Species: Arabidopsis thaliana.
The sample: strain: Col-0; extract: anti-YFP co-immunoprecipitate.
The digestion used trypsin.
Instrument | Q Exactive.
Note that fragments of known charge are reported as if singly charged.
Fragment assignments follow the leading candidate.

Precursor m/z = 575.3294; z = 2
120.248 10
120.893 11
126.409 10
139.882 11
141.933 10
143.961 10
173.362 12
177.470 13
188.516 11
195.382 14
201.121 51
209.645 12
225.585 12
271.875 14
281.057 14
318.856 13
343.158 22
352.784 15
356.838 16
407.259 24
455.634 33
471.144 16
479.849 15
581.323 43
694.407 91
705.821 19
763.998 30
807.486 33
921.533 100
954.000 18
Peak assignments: 921.533 y_8 | 694.407 y_6 | 201.121 a_2 | 581.323 y_5 | 807.486 y_7 | 407.259 y_3 | 343.158 b_3
Possible sequences:
- DLNLLSSFLK - 0.99
Molecular formula: C53H88N12O16; Monoisotopic mass: 1148.6441 Da; Mass error: +0.1 ppm; Explained intensity: 52%; Bond coverage: 5 of 9; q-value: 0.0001; Order not fixed by the main ion series: D1-L2, F8-K10